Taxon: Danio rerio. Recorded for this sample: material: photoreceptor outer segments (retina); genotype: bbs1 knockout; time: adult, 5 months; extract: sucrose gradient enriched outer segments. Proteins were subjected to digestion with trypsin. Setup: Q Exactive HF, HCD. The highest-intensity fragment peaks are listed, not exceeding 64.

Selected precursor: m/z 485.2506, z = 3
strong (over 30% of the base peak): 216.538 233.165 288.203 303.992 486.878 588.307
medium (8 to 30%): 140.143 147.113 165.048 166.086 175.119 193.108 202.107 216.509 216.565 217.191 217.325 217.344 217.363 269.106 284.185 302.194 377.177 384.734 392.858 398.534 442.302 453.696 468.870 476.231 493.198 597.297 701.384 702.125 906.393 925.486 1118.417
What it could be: {"FIHMSHLNADIR": "near certain, 99%"}
Modifications: none | Precursor mass error: +0.3 ppm | Matched intensity: 35% | Bond coverage: 6 of 11 | Taxon: Danio rerio | Neutral mass: 1452.730 Da | Order not shown by the fragments: F1-I2, H3-M4, S5-H6, N8-D10
Peaks accounted for: y1 175.119; y2 288.203; y5 588.307; y6 701.384; y8 925.486; y10²⁺ 597.297; y10³⁺ 398.534; b6²⁺ 377.177; a2 233.165; internal-HMSH 493.198